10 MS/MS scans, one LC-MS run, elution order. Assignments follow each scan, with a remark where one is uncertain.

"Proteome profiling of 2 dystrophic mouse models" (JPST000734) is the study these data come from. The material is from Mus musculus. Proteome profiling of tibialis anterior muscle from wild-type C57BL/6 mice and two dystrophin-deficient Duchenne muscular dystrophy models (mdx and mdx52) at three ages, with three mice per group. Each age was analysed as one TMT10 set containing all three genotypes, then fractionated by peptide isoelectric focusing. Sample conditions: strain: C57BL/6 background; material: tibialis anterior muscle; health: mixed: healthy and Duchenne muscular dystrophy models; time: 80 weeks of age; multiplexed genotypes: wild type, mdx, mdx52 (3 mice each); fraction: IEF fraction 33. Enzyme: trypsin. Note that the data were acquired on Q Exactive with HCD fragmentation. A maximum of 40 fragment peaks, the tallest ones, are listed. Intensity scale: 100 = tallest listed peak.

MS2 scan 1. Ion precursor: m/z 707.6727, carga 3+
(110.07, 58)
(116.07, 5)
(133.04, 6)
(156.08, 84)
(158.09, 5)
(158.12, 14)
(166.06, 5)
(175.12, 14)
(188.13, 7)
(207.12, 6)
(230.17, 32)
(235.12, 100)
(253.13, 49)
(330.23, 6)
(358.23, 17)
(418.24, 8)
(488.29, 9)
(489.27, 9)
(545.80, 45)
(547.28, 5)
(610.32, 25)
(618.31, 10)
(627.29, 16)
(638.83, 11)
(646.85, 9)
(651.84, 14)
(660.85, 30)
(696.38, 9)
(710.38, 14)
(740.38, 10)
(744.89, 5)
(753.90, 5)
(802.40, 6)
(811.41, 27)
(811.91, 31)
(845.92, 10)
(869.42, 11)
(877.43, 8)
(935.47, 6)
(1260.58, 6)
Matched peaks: imm H 110.07; imm C(cam) 133.04; y1 156.08; cleaved tag 230.17; y2-H2O 235.12; y2 253.13; a1 330.23; b1 358.23; b4 2+ 488.29; b2 489.27; b5 2+ 545.80; b6 2+ 610.32; b3 618.31; b7-H2O 2+ 651.84; b7 2+ 660.85; b8 2+ 710.38; b9-H2O 2+ 744.89; b9 2+ 753.90; b10-H2O 2+ 802.40; b10 2+ 811.41; b10 2+ M+1 811.91
Match: [+229.1629]-QMEK[+229.1629]DETVSDC[+57.0215]SPH
Estimated confidence: 0.99

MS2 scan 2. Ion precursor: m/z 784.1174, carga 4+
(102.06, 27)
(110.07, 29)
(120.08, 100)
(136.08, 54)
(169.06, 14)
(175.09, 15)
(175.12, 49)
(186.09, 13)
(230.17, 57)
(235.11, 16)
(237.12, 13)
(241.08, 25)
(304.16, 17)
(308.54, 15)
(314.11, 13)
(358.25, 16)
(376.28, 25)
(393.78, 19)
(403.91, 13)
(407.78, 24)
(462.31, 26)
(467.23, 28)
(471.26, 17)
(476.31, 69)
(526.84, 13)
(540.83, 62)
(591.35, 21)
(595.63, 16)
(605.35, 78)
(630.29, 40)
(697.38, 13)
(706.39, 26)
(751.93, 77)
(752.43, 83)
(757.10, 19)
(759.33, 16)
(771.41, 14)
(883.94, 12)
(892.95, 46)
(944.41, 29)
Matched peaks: imm E 102.06; imm H 110.07; imm F 120.08; imm Y 136.08; y1 175.12; internal GQ 186.09; cleaved tag 230.17; y2 304.16; b2 2+ 358.25; b6 3+ 403.91; b3 2+ 407.78; y3 467.23; b7 3+ 471.26; b4 2+ 476.31; b5 2+ 540.83; b10 3+ 595.63; b6 2+ 605.35; y4 630.29; b7-H2O 2+ 697.38; b7 2+ 706.39; y5 759.33; b10-H2O 2+ 883.94; b10 2+ 892.95; y7 944.41
Match: [+229.1629]-K[+229.1629]QVHEEW[+15.9949]EEDFEEGQEYYER
Estimated confidence: 0.90

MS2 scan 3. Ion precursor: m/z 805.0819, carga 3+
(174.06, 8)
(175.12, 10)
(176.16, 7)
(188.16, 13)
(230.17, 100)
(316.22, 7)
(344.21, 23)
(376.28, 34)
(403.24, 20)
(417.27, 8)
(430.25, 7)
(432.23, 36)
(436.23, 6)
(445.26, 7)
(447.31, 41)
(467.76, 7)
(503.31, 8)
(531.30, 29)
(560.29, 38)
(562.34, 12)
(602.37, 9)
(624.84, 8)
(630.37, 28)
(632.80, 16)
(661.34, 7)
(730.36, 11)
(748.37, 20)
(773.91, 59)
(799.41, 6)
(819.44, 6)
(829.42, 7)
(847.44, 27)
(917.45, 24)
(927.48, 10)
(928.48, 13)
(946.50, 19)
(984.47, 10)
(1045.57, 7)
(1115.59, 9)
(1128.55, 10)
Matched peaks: cleaved tag 230.17; a1 316.22; b1 344.21; y1 376.28; y5 2+ 403.24; a2 417.27; b2 445.26; y2 447.31; y6 2+ 467.76; b3 560.29; y3 562.34; y8-NH3 2+ 632.80; b4 661.34; b5-H2O 730.36; b5 748.37; p-NH3 3+ 799.41; a6 819.44; b6-H2O 829.42; b6 847.44; b14-H2O 2+ 917.45; y14 2+ 927.48; b7 946.50; b8 1045.57; b9-NH3 1115.59
Match: [+229.1629]-NTDTSVVVSW[+31.9898]EESRDAK[+229.1629]
Estimated confidence: 0.85

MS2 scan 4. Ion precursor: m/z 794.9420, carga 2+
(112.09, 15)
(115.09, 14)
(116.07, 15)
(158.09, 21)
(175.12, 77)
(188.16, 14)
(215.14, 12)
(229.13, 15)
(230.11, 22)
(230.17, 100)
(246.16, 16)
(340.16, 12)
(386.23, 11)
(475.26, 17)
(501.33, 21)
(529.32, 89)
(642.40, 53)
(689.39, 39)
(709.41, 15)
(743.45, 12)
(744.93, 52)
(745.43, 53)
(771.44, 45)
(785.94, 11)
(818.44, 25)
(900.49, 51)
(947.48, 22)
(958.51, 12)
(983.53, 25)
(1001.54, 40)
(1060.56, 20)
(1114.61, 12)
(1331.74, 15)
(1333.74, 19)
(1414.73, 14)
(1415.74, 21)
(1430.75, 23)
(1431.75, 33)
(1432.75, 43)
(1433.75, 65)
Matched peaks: imm R-NH3 112.09; y1-NH3 158.09; y1 175.12; internal TI 215.14; y2-NH3 229.13; internal TQ 230.11; cleaved tag 230.17; y2 246.16; y4 475.26; a2 501.33; b2 529.32; b3 642.40; y6 689.39; a4 743.45; b4 771.44; p-H2O 2+ 785.94; y7 818.44; b5 900.49; y8 947.48; b6-H2O 983.53; b6 1001.54; y9 1060.56; b7 1114.61
Match: [+229.1629]-AK[+100.0160]LEETITQAR
Estimated confidence: 0.90

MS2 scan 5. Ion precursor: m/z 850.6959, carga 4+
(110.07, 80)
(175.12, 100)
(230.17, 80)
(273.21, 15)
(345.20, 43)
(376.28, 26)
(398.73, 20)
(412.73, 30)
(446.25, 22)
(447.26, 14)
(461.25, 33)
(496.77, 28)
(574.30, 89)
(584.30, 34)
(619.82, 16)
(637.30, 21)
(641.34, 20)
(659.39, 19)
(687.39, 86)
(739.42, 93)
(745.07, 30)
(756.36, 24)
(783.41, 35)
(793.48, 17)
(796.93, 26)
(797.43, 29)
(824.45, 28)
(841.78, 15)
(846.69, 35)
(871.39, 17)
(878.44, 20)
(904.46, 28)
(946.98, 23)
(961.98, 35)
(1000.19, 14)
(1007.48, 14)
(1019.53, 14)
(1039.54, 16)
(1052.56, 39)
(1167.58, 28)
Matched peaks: imm H 110.07; y1 175.12; cleaved tag 230.17; b1 345.20; b5 2+ 412.73; b2 446.25; b3 574.30; b8 2+ 584.30; b9 2+ 619.82; y5 637.30; a4 659.39; b4 687.39; y10 2+ 739.42; y17 3+ 745.07; y18 3+ 783.41; y11 2+ 796.93; y11 2+ M+1 797.43; b5 824.45; y7 878.44; b14 2+ 904.46; y14 2+ 946.98; b15 2+ 961.98; y8 1007.48; b7 1052.56; b8 1167.58
Match: [+229.1629]-DTQLHLDDALRGQDDLK[+229.1629]EQLAM[+31.9898]VER
Estimated confidence: 0.85

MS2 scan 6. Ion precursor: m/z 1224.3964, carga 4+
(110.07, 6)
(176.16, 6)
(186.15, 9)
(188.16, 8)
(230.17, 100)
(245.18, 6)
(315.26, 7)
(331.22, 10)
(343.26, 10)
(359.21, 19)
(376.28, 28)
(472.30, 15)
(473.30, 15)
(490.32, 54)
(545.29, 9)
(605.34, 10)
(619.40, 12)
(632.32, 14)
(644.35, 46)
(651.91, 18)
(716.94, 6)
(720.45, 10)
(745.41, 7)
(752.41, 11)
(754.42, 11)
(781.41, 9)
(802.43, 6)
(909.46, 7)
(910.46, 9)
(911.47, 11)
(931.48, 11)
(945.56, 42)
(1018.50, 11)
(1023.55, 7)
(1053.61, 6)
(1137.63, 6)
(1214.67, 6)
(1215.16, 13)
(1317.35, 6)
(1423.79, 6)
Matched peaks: cleaved tag 230.17; a1 331.22; b1 359.21; y1 376.28; b2 545.29; y4 619.40; b3 632.32; y8 2+ 651.91; y5 720.45; b4 745.41; b5 802.43; b6 931.48; y7 945.56; b7 1018.50
Match: [+229.1629]-EWSLGESPAGGEEQDK[+229.1629]QNAN[+0.9840]SQLSTLFVEK[+229.1629]PQTGSVK[+229.1629] with an M+1 precursor
Estimated confidence: 0.30
Other possibilities: [+229.1629]-EWSLGESPAGGEEQDK[+229.1629]QN[+0.9840]ANSQLSTLFVEK[+229.1629]PQTGSVK[+229.1629] with an M+1 precursor, 0.30; [+229.1629]-EWSLGESPAGGEEQ[+0.9840]DK[+229.1629]QNANSQLSTLFVEK[+229.1629]PQTGSVK[+229.1629] with an M+1 precursor, 0.10; [+229.1629]-EWSLGESPAGGEEQDK[+229.1629]QNANSQ[+0.9840]LSTLFVEK[+229.1629]PQTGSVK[+229.1629] with an M+1 precursor, 0.10

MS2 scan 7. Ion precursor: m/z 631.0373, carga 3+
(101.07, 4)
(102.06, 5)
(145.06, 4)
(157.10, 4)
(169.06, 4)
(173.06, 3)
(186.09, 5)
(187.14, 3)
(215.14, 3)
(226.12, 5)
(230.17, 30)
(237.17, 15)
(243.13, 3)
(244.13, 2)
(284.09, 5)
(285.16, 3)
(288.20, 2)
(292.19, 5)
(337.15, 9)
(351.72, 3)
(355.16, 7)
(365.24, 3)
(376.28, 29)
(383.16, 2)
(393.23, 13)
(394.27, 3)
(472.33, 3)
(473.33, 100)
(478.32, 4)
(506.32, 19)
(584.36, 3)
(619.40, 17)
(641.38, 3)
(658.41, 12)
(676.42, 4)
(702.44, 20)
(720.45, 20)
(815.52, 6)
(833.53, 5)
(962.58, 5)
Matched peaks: imm Q 101.07; imm E 102.06; internal N[+0.9840]G-CO 145.06; internal GV 157.10; internal N[+0.9840]G 173.06; internal GQ 186.09; internal LT-CO 187.14; internal LT 215.14; internal QP 226.12; cleaved tag 230.17; y2 2+ 237.17; internal IE 243.13; internal VGQ 285.16; a1 365.24; y1 376.28; b1 393.23; y2 473.33; a2 478.32; b2 506.32; y3-NH3 584.36; b3 619.40; y4-NH3 641.38; y4 658.41; b4-H2O 702.44; b4 720.45; b5-H2O 815.52; b5 833.53; b6 962.58
Match: [+229.1629]-YILTIEN[+0.9840]GVGQPK[+229.1629]
Estimated confidence: 0.90

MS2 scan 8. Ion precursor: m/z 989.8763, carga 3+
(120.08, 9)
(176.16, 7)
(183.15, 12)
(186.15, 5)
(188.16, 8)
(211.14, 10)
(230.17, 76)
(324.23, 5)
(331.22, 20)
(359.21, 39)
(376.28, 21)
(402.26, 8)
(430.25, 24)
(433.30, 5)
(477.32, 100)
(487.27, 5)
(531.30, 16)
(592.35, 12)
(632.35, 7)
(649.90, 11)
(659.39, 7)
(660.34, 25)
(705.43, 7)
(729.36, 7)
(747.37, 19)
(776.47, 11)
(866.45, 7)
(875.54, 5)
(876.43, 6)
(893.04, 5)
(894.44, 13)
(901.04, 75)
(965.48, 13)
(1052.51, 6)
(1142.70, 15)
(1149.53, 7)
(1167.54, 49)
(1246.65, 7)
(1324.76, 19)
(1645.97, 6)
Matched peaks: no ion series assigned
Match: unassigned

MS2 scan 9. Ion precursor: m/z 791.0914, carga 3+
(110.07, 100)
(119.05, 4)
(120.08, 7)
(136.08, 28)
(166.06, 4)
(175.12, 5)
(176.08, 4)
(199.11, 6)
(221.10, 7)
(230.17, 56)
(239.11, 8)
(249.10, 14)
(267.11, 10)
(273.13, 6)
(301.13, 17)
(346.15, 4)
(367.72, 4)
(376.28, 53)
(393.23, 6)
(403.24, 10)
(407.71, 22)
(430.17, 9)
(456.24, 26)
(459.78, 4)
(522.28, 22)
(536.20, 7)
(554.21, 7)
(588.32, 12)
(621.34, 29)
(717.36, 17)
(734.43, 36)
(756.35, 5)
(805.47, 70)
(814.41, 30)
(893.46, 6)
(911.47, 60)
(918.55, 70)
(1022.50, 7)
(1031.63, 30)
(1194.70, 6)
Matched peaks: imm H 110.07; imm Y 136.08; cleaved tag 230.17; internal HE-CO 239.11; internal HE-H2O 249.10; internal HE 267.11; internal YH-CO 273.13; internal YH 301.13; y1 376.28; b1 393.23; y5 2+ 407.71; internal YHE 430.17; y6 2+ 456.24; b2 522.28; internal PPED[-18.0106]D 536.20; y3 588.32; b3 621.34; y4 717.36; b4 734.43; b5 805.47; y5 814.41; y6-H2O 893.46; y6 911.47; b6 918.55; y7-H2O 1022.50; b7 1031.63; b8 1194.70
Match: [+229.1629]-YEVLALLYHEPPED[-18.0106]DK[+229.1629]
Estimated confidence: 0.45
Other possibilities: [+229.1629]-YEVLALLYHEPPEDD[-18.0106]K[+229.1629], 0.45
Localization is not certain.

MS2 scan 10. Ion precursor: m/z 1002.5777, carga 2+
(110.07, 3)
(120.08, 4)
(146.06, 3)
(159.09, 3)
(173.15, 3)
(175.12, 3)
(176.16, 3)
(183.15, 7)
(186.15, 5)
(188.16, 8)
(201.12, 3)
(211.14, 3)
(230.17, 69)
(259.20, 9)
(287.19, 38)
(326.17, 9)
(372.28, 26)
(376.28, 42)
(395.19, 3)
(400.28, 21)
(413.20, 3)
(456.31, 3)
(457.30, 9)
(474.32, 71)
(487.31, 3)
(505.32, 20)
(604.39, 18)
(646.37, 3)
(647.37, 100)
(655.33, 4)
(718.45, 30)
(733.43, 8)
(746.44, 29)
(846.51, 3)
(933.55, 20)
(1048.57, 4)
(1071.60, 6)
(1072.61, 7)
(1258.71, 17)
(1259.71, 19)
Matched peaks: imm W 159.09; internal PI-CO 183.15; internal SL 201.12; internal PI 211.14; cleaved tag 230.17; a1 259.20; b1 287.19; internal PID 326.17; a2 372.28; y1 376.28; b2 400.28; internal PIDS 413.20; b3 457.30; y2-H2O 487.31; y2 505.32; y3 604.39; b4 647.37; internal PIDSLE 655.33; a5 718.45; y4 733.43; b5 746.44; y5 846.51; y6 933.55; y7 1048.57; b8 1071.60; b8 M+1 1072.61; y9 1258.71; y9 M+1 1259.71
Match: [+229.1629]-GIGW[+3.9949]VPIDSLEVEK[+229.1629]
Estimated confidence: 0.90